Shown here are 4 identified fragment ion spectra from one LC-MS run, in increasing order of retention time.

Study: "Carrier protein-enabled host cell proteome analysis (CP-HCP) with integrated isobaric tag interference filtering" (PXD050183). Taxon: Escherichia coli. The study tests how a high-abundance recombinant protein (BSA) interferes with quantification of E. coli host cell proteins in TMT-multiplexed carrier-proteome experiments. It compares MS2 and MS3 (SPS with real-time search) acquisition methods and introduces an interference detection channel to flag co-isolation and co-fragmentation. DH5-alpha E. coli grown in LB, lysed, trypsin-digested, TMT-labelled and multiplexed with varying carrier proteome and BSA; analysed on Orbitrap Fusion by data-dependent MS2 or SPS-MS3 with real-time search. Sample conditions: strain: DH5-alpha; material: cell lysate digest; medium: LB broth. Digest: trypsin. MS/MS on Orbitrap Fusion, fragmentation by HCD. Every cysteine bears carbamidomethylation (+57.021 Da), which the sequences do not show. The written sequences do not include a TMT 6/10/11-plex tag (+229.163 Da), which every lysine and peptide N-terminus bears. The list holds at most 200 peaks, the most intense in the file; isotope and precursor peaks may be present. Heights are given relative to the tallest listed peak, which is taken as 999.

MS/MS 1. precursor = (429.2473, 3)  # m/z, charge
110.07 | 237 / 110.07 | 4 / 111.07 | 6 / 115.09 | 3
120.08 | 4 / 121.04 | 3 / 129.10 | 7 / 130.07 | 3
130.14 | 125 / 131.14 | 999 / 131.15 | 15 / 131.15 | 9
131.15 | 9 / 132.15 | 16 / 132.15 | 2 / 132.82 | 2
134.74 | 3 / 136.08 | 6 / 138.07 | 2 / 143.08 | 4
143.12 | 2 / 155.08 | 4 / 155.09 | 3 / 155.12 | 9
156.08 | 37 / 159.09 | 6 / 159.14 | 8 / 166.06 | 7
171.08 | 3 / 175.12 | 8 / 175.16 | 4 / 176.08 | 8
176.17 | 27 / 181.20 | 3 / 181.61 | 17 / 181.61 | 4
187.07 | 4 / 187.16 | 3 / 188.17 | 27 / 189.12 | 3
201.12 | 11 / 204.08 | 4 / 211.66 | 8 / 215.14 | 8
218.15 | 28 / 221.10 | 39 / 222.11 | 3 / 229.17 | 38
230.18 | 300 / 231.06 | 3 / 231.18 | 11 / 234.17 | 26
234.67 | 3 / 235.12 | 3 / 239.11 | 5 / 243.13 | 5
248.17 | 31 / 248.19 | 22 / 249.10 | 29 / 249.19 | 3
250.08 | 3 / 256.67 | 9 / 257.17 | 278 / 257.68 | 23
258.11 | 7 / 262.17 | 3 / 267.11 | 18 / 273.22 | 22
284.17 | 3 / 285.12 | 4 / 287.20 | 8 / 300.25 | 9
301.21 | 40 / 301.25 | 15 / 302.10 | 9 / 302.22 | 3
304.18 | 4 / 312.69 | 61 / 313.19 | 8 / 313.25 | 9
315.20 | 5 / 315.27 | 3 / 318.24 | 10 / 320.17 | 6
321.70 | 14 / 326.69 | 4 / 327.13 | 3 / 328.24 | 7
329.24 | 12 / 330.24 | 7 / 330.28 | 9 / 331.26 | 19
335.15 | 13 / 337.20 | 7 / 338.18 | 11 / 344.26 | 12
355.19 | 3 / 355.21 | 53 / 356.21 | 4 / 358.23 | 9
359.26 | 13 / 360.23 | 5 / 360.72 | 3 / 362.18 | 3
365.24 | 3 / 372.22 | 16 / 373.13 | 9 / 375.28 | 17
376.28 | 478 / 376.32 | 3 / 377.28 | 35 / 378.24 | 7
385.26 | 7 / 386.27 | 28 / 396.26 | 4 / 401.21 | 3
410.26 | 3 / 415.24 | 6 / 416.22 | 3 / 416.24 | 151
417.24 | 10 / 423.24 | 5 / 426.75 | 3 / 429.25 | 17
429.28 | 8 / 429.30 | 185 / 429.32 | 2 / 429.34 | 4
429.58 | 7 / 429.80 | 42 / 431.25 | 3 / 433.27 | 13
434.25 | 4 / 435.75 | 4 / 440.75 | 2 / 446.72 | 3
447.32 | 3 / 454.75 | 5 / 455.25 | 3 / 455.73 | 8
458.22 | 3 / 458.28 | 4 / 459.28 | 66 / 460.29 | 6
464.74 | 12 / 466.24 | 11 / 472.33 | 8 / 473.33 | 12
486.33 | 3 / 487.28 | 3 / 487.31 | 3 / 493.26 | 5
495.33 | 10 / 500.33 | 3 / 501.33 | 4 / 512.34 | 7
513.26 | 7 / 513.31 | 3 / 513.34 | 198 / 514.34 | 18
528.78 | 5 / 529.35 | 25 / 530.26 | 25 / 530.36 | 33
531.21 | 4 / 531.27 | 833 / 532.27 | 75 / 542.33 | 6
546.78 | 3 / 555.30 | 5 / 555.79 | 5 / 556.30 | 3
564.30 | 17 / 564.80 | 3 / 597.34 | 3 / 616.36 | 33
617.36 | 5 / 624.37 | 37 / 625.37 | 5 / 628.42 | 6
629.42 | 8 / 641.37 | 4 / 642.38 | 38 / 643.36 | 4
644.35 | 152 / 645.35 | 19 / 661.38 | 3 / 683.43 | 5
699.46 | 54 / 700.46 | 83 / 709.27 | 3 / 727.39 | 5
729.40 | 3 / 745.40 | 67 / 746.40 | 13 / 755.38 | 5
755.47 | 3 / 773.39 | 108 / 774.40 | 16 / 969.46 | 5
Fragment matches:
376.28  y1
513.34  y2
257.17  y2 2+
642.38  y3
321.70  y3 2+
755.47  y4
378.24  y4 2+
435.75  y5 2+
493.26  y6 2+
301.21  b1
416.24  b2
531.27  b3
644.35  b4
773.39  b5
455.73  b6 2+
359.26  y1-NH3
495.33  y2-H2O
624.37  y3-H2O
312.69  y3-H2O 2+
426.75  y5-H2O 2+
513.26  b3-H2O
755.38  b5-H2O
446.72  b6-H2O 2+
273.22  a1
616.36  a4
745.40  a5
423.24  precursor-H2O 3+
429.25  precursor 3+
643.36  precursor 2+
110.07  Imm-H
130.14  tag reporter
131.14  tag reporter
131.15  tag reporter
131.15  tag reporter
111.07  Imm-H M+1
257.68  y2 2+ M+1
302.22  b1 M+1
313.19  y3-H2O 2+ M+1
377.28  y1 M+1
417.24  b2 M+1
514.34  y2 M+1
532.27  b3 M+1
617.36  a4 M+1
625.37  y3-H2O M+1
645.35  b4 M+1
746.40  a5 M+1
774.40  b5 M+1
Proposed sequence: ADDLEHK (0.98)
Order taken from the database: none

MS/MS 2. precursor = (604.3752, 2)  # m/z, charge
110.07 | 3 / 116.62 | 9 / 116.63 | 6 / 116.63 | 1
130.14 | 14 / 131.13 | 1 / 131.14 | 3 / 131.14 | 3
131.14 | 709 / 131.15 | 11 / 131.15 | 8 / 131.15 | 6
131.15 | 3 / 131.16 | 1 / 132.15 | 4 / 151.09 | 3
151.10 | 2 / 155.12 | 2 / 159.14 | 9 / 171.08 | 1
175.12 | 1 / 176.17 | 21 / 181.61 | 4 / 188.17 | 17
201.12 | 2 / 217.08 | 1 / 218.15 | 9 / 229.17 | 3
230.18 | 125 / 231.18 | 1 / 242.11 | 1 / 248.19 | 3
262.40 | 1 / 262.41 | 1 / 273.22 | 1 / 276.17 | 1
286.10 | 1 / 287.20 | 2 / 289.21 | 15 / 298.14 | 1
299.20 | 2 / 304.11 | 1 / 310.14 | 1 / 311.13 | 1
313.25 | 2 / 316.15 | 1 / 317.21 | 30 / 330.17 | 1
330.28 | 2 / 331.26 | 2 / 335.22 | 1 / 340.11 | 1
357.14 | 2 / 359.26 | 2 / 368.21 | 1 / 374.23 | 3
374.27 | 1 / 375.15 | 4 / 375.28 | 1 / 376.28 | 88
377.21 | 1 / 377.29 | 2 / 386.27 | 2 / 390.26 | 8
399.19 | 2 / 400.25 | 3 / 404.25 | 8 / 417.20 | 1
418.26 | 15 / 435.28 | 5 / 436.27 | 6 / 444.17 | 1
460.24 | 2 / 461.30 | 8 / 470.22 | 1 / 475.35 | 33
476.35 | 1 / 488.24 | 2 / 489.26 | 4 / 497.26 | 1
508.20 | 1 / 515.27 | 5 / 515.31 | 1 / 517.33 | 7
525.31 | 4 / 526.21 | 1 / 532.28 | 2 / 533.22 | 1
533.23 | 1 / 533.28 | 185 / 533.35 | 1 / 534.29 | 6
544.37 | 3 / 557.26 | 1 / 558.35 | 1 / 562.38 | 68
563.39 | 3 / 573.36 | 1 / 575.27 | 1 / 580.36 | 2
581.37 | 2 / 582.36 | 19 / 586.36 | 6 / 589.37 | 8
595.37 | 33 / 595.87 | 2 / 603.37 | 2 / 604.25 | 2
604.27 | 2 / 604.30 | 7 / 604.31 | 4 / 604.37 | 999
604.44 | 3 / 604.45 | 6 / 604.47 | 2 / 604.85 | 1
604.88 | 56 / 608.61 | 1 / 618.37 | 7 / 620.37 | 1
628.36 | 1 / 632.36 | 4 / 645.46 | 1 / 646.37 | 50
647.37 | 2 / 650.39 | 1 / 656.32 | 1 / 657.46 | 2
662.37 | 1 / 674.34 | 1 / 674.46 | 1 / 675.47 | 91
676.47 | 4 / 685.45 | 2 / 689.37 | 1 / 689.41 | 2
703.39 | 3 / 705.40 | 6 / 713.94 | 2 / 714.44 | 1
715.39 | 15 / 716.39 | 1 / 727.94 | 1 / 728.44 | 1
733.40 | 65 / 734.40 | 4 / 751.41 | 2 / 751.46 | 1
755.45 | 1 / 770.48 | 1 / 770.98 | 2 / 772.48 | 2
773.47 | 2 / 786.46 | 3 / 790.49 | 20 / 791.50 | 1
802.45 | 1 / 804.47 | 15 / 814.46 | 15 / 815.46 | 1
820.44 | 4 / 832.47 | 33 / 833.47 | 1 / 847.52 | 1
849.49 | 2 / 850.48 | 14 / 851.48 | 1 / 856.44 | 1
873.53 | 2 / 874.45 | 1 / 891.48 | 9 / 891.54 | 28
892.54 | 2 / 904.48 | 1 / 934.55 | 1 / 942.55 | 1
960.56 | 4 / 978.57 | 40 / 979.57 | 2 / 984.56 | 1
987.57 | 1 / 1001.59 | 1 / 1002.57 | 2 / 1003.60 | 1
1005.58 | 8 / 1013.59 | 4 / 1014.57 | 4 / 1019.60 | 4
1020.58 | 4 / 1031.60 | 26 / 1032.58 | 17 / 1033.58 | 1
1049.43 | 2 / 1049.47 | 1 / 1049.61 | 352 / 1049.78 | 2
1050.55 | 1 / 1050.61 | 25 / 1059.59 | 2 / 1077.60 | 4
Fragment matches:
376.28  y1
475.35  y2
562.38  y3
675.47  y4
790.49  y5
891.54  y6
317.21  b1
418.26  b2
533.28  b3
646.37  b4
733.40  b5
832.47  b6
359.26  y1-NH3
544.37  y3-H2O
657.46  y4-H2O
772.48  y5-H2O
773.47  y5-NH3
873.53  y6-H2O
400.25  b2-H2O
515.27  b3-H2O
628.36  b4-H2O
715.39  b5-H2O
814.46  b6-H2O
289.21  a1
390.26  a2
618.37  a4
705.40  a5
804.47  a6
595.37  precursor-H2O 2+
604.37  precursor 2+
130.14  tag reporter
131.13  tag reporter
131.14  tag reporter
131.14  tag reporter
131.14  tag reporter
131.15  tag reporter
131.15  tag reporter
131.15  tag reporter
377.29  y1 M+1
476.35  y2 M+1
534.29  b3 M+1
563.39  y3 M+1
595.87  precursor-H2O 2+ M+1
647.37  b4 M+1
676.47  y4 M+1
716.39  b5-H2O M+1
734.40  b5 M+1
791.50  y5 M+1
815.46  b6-H2O M+1
833.47  b6 M+1
892.54  y6 M+1
Proposed sequence: STDISVK (0.99)
Order taken from the database: none

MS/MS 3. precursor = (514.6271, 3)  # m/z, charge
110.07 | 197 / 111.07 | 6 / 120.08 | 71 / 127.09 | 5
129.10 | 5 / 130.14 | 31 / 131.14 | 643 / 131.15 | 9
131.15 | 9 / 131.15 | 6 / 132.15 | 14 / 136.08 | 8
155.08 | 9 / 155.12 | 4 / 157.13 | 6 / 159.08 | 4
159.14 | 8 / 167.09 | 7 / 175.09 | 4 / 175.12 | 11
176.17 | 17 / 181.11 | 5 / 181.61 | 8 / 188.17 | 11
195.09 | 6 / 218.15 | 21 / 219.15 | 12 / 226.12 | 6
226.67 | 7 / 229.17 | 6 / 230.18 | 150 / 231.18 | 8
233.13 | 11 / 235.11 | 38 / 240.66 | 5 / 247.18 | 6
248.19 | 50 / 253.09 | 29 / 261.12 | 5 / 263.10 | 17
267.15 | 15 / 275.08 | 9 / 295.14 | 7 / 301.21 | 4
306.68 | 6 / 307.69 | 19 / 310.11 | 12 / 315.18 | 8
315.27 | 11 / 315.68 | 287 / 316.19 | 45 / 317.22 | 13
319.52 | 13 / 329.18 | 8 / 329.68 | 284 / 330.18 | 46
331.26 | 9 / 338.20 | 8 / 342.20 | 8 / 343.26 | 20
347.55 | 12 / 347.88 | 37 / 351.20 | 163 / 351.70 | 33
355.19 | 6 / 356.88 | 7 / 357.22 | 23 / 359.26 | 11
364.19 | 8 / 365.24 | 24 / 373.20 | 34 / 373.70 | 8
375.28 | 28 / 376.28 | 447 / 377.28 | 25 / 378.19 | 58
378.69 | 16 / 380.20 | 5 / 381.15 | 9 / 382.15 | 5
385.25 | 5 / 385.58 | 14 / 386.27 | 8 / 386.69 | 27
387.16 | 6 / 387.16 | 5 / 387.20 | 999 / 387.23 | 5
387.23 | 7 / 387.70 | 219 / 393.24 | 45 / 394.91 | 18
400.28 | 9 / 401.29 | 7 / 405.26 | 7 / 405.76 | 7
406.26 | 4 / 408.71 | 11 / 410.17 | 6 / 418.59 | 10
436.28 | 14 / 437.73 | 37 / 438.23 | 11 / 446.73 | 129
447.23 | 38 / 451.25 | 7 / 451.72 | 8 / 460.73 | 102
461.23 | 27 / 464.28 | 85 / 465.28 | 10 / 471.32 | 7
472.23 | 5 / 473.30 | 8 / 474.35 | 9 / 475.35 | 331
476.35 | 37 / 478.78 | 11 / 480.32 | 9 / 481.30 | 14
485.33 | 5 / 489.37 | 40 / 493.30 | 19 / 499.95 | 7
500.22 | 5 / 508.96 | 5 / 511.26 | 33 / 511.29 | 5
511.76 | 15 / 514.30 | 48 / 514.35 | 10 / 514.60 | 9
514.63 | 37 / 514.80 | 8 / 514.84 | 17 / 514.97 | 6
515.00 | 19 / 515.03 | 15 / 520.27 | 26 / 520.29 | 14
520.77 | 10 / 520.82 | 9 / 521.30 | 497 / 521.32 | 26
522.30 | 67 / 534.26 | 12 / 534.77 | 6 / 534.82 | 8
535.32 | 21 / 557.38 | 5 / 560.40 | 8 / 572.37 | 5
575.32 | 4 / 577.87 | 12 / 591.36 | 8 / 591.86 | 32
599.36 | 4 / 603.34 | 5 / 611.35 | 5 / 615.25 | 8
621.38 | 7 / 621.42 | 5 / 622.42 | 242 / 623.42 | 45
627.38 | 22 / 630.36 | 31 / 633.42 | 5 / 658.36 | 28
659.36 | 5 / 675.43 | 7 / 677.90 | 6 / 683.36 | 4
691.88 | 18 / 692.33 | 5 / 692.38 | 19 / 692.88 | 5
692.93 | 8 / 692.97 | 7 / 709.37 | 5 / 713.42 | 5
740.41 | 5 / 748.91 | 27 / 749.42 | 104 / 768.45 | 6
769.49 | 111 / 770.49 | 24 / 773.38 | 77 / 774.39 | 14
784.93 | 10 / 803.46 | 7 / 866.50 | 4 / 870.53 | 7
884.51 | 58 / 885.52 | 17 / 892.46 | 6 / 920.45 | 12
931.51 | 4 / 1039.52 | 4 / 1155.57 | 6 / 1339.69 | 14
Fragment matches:
376.28  y1
475.35  y2
622.42  y3
769.49  y4
385.25  y4 2+
884.51  y5
511.29  y6 2+
575.32  y8 2+
393.24  b1
464.28  b2
521.30  b3
658.36  b4
329.68  b4 2+
773.38  b5
387.20  b5 2+
920.45  b6
460.73  b6 2+
534.26  b7 2+
359.26  y1-NH3
866.50  y5-H2O
378.19  b5-H2O 2+
451.72  b6-H2O 2+
365.24  a1
436.28  a2
493.30  a3
630.36  a4
892.46  a6
508.96  precursor-NH3 3+
167.09  internal GH-CO
195.09  internal GH
235.11  internal DF-CO
253.09  internal HD
263.10  internal DF
110.07  Imm-H
120.08  Imm-F
136.08  Imm-Y
130.14  tag reporter
131.14  tag reporter
131.15  tag reporter
131.15  tag reporter
131.15  tag reporter
111.07  Imm-H M+1
330.18  b4 2+ M+1
377.28  y1 M+1
378.69  b5-H2O 2+ M+1
387.70  b5 2+ M+1
461.23  b6 2+ M+1
465.28  b2 M+1
476.35  y2 M+1
522.30  b3 M+1
534.77  b7 2+ M+1
623.42  y3 M+1
659.36  b4 M+1
770.49  y4 M+1
774.39  b5 M+1
885.52  y5 M+1
Proposed sequence: YAGHDFFVK (0.99)
Order taken from the database: none

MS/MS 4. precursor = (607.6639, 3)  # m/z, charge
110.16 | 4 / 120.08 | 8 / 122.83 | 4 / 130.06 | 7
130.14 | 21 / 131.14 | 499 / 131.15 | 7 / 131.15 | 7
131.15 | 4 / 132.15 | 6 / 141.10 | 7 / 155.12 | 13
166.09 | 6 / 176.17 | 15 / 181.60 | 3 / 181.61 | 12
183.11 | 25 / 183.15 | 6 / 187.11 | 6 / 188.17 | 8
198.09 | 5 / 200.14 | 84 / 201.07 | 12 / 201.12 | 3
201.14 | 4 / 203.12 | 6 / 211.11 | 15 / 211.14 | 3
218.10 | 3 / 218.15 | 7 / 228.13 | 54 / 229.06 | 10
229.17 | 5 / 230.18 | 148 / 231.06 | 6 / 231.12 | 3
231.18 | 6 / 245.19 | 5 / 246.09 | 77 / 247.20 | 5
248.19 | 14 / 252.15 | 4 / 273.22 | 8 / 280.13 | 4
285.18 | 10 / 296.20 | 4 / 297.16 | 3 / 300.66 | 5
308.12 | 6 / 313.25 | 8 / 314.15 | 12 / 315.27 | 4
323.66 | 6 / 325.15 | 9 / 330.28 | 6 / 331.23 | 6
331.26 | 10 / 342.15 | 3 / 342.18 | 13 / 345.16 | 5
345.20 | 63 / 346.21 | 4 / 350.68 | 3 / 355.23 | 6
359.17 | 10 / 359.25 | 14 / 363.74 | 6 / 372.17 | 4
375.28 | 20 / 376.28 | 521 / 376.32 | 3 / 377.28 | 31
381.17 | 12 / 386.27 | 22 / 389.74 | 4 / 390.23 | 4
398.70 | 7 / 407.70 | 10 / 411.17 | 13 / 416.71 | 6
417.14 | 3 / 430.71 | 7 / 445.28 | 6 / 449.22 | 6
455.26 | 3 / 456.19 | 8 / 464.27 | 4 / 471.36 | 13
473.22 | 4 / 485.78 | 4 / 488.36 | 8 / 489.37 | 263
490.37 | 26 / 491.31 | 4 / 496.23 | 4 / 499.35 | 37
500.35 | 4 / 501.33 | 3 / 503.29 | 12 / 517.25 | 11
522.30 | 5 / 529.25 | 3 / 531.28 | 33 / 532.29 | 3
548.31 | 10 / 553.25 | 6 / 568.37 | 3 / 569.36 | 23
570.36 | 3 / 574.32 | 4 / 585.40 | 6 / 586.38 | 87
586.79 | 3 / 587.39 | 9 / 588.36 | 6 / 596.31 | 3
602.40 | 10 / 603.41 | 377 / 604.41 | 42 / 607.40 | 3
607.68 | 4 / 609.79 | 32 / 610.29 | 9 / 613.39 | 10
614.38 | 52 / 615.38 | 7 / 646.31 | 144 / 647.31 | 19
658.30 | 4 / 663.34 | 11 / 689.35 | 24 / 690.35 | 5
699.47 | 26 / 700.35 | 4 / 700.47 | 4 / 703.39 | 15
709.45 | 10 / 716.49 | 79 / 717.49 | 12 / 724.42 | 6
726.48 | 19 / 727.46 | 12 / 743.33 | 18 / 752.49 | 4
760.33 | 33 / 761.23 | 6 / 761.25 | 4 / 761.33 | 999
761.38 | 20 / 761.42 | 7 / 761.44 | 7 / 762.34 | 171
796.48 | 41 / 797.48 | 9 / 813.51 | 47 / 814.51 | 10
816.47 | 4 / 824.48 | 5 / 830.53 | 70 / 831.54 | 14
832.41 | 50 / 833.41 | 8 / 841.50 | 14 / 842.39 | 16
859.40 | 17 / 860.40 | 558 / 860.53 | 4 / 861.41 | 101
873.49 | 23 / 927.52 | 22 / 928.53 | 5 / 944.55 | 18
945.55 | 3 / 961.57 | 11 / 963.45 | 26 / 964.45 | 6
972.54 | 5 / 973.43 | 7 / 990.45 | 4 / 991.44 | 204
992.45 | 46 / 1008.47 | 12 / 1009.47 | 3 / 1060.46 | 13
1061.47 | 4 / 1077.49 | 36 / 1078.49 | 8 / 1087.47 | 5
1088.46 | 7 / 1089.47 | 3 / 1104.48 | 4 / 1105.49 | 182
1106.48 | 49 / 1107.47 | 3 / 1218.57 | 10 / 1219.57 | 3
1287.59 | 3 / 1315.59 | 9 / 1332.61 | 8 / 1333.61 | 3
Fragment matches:
376.28  y1
489.37  y2
245.19  y2 2+
603.41  y3
716.49  y4
830.53  y5
961.57  y6
345.20  b1
531.28  b2
646.31  b3
761.33  b4
860.40  b5
991.44  b6
1105.49  b7
1218.57  b8
1332.61  b9
359.25  y1-NH3
471.36  y2-H2O
585.40  y3-H2O
586.38  y3-NH3
699.47  y4-NH3
813.51  y5-NH3
944.55  y6-NH3
743.33  b4-H2O
842.39  b5-H2O
973.43  b6-H2O
1087.47  b7-H2O
1088.46  b7-NH3
1315.59  b9-NH3
503.29  a2
832.41  a5
963.45  a6
1077.49  a7
200.14  internal NL-CO
203.12  internal VM-CO
218.10  internal MN-CO
228.13  internal NL
231.06  internal DD
231.12  internal VM
246.09  internal MN
342.18  internal NLN
345.16  internal VMN
359.17  internal MNL
473.22  internal MNLN
130.14  tag reporter
131.14  tag reporter
131.15  tag reporter
131.15  tag reporter
131.15  tag reporter
201.14  internal NL-CO M+1
346.21  b1 M+1
377.28  y1 M+1
490.37  y2 M+1
532.29  b2 M+1
587.39  y3-NH3 M+1
604.41  y3 M+1
647.31  b3 M+1
700.47  y4-NH3 M+1
717.49  y4 M+1
814.51  y5-NH3 M+1
831.54  y5 M+1
833.41  a5 M+1
861.41  b5 M+1
945.55  y6-NH3 M+1
964.45  a6 M+1
992.45  b6 M+1
1078.49  a7 M+1
1089.47  b7-NH3 M+1
1106.48  b7 M+1
1219.57  b8 M+1
1333.61  b9 M+1
Proposed sequence: DWDDVMNLNIK (0.99)
Order taken from the database: none